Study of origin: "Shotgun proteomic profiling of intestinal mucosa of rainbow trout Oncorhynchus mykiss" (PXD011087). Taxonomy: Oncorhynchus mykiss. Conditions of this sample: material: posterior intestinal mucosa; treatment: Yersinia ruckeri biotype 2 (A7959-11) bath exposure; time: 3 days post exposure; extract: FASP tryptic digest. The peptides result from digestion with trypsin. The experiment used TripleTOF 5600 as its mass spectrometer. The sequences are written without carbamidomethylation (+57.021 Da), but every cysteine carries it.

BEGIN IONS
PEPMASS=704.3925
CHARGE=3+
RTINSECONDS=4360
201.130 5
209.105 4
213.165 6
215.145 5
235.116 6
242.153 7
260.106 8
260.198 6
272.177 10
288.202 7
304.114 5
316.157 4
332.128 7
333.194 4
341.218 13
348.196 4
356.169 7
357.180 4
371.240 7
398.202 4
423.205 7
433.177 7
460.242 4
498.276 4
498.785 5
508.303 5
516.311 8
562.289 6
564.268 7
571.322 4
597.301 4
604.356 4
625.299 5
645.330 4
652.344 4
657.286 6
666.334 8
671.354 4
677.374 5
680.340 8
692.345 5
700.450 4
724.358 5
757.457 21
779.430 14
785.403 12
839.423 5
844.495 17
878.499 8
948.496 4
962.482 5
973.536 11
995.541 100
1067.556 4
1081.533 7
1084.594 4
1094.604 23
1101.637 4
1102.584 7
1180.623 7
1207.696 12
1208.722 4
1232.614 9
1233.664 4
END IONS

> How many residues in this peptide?
18 residues in total.

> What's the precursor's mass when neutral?
The value is 2110.156 Da, the product of (m/z − 1.00728) and 3.

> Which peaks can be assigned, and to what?
272.177 (y2), 304.114 (TDS internal), 341.218 (b3), 371.240 (y3), 498.276 (y8++), 508.303 (y4), 604.356 (y10++), 671.354 (y5), 785.403 (y6), 995.541 (y8), 1094.604 (y9), 1207.696 (y10)

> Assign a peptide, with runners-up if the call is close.
#1 VLQLTDSFIVPINYHVPR, probability 0.99

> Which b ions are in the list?
b3.

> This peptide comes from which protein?
Coronin (LOC110487009, A0A8K9X4C4), residues 612 to 629 (other genes whose proteins hold it: 1).